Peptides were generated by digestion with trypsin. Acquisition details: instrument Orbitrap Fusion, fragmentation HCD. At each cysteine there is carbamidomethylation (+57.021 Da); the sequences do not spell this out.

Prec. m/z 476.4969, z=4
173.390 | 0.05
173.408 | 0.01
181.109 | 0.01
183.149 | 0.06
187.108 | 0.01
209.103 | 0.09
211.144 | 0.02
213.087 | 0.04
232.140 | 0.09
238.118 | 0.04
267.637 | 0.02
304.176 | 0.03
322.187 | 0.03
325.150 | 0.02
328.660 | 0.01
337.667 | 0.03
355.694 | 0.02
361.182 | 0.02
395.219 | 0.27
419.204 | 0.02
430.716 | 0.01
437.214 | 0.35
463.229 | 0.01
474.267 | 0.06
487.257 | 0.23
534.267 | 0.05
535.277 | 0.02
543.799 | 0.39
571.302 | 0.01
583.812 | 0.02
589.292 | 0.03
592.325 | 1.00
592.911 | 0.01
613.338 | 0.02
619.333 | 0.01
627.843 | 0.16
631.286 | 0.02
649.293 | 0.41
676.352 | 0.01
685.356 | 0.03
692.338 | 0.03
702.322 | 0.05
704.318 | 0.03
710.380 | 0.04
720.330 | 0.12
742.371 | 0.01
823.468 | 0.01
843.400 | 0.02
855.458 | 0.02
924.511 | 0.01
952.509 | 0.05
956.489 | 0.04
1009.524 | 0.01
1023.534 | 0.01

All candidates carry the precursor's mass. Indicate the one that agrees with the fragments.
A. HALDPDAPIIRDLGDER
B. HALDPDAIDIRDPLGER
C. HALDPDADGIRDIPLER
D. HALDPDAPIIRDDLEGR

D. b and y ion matches: 17 for A, 14 for B, 12 for C and 20 for D.

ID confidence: firm, 99%
Explained peaks:
181.109,a2
183.149,int. PI-CO
209.103,b2
211.144,int. PI
213.087,int. DP
232.140,y2
267.637,b5++
304.176,b3-H2O
322.187,b3
325.150,b6++
361.182,y3
395.219,y10+++
419.204,b4-H2O
430.716,y7++
437.214,b4
474.267,y4
487.257,y8++
534.267,b5
543.799,y9++
583.812,y10-NH3++
589.292,y5
592.325,y10++
619.333,y11-NH3++
627.843,y11++
631.286,b6-H2O
649.293,b6
676.352,y12-H2O++
685.356,y12++
692.338,a7
702.322,b7-H2O
704.318,y6
710.380,int. PIIRDD
720.330,b7
843.400,y7-NH3